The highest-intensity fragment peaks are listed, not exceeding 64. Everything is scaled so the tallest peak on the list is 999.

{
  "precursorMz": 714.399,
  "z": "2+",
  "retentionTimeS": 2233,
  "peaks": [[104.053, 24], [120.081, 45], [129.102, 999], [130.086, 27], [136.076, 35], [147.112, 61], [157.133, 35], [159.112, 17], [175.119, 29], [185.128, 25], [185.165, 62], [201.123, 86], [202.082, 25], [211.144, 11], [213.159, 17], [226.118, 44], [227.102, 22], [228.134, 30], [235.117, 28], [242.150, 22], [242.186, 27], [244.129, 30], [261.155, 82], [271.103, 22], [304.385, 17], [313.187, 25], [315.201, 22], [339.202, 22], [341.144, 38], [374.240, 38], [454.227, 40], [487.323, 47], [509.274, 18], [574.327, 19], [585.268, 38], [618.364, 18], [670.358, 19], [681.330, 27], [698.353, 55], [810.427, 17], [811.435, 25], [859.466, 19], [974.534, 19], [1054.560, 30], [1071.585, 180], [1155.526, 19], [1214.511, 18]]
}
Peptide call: DLKPENLMLLNK, probability 0.95
Intensity explained: 72%
Bond coverage: 7 of 11
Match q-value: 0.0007
From protein: Protein kinase domain-containing protein (PCOR1329_LOCUS39223, A0ABN9TJN9)
Measured neutral mass: 1426.783 Da
Residues whose order the peaks leave open: D1-K3, E5-L7
What each peak is:
mz,ion
104.053,immonium M
129.102,y1-H2O
130.086,y1-NH3
147.112,y1
201.123,a2
244.129,y2-NH3
261.155,y2
339.202,b3-H2O
341.144,int(PEN)
374.240,y3
454.227,int(PENL)
487.323,y4
585.268,int(PENLM)
618.364,y5
698.353,int(PENLML)
810.427,b7
974.534,y8
1054.560,b9
1071.585,y9

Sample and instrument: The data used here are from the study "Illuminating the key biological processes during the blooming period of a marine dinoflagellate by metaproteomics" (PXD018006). The sample was sourced from Prorocentrum donghaiense. Enzyme: trypsin. The instrument in this experiment was Q Exactive HF; ions were fragmented by HCD.